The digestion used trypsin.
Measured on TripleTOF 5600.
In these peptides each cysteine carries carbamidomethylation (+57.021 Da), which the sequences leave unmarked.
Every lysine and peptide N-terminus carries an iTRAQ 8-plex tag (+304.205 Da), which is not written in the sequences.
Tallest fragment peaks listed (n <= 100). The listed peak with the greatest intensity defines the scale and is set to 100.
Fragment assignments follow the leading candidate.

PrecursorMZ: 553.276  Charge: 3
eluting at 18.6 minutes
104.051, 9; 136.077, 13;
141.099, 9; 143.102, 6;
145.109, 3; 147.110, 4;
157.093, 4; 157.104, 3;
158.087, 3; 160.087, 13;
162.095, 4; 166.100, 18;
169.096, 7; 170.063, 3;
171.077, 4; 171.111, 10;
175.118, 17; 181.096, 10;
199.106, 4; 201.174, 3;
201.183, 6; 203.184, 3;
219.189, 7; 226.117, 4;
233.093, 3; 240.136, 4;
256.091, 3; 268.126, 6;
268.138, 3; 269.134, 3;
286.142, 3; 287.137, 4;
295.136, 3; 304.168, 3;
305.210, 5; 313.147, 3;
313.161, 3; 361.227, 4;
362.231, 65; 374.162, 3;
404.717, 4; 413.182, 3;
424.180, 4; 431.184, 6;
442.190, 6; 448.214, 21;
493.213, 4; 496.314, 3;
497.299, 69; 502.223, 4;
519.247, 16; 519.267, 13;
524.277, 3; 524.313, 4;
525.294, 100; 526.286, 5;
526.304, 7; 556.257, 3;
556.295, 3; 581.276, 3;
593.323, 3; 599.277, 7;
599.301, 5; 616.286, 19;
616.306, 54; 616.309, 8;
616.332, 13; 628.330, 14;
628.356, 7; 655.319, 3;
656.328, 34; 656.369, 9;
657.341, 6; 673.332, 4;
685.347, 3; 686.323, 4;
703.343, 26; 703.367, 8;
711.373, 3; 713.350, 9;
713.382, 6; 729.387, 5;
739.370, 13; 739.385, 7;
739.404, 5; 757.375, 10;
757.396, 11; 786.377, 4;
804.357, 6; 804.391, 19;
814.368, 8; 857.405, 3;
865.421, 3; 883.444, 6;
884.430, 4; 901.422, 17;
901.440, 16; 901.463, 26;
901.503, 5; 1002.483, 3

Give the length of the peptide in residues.
It contains 13 residues.

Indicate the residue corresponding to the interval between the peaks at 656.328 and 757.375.
Difference 101.047, in line with threonine (T) (residue mass 101.048).

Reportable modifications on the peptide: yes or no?
No, there is none to report.

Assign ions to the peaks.
m/z 175.118: y1+ +R
m/z 448.214: y4+ +GSE
m/z 519.247: y5+ +A
m/z 616.306: y6+ +P
m/z 703.343: y7+ +S
m/z 804.391: y8+ +T
m/z 901.440: y9+ +P
m/z 1002.483: y10+ +T
m/z 362.231: b1+ +G
m/z 525.294: b2+ +Y
m/z 656.328: b3+ +M
m/z 757.375: b4+ +T
m/z 287.137: y2-NH3+
m/z 374.162: y3-NH3+
m/z 431.184: y4-NH3+
m/z 502.223: y5-NH3+
m/z 599.277: y6-NH3+
m/z 686.323: y7-NH3+
m/z 786.377: y8-H2O+
m/z 883.444: y9-H2O+
m/z 739.370: b4-H2O+
m/z 497.299: a2+
m/z 729.387: a4+
m/z 169.096: internal-PA
m/z 171.111: internal-TP-CO
m/z 181.096: internal-TP-H2O
m/z 199.106: internal-TP
m/z 226.117: internal-PAG
m/z 233.093: internal-MT
m/z 313.147: internal-SPAG
m/z 442.190: internal-PAGSE
m/z 493.213: internal-YMTP
m/z 104.051: Imm-M
m/z 136.077: Imm-Y
m/z 305.210: whole tag

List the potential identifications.
GYMTPTSPAGSER [0.99]

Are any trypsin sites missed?
No.

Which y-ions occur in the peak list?
y1, y4, y5, y6, y7, y8, y9 and y10.